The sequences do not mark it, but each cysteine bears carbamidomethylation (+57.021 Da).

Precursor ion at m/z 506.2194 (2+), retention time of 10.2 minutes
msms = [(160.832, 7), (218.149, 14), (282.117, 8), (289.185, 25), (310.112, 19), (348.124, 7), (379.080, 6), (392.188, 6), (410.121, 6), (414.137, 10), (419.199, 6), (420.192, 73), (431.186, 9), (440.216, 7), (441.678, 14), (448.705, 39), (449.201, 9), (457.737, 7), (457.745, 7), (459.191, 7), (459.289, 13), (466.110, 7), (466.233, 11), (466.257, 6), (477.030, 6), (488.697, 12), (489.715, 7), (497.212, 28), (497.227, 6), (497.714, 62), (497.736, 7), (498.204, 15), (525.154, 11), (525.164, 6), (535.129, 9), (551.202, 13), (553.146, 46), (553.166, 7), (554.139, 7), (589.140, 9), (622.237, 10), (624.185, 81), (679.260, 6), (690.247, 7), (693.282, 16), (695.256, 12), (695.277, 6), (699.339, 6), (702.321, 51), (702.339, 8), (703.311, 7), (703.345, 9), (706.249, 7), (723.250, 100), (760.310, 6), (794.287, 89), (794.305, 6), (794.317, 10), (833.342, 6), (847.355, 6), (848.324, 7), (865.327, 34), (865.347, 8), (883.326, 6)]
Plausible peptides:
  DGHY[Phospho]AVAAK, probability 0.99
Calculated monoisotopic mass: 1010.4223 Da
Mass error: +2.0 ppm
Bond coverage: 8 of 8
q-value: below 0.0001
Protein match: Gem-associated protein 5 (GEMIN5, Q8TEQ6)
Organism: Homo sapiens
Neutral mass: 1010.424 Da
Ion assignments: y2 at 218.15, a3 at 282.12, y3 at 289.19, b3 at 310.11, y7^2 at 420.19, y8^2 at 448.71, y5 at 459.29, prec-18^2 at 497.21, prec-17^2 at 497.71, b4-18 at 535.13, internal-HY[Phospho]AV at 551.20, b4 at 553.15, b5 at 624.19, a6 at 695.26, y6 at 702.32, b6 at 723.25, b7 at 794.29, b8 at 865.33

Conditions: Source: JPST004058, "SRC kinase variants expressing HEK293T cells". Material from Homo sapiens was analysed. The sample: strain: HEK293T; material: cell lysate; extract: TiO2 phosphopeptide enrichment. Proteins were cut into peptides with trypsin.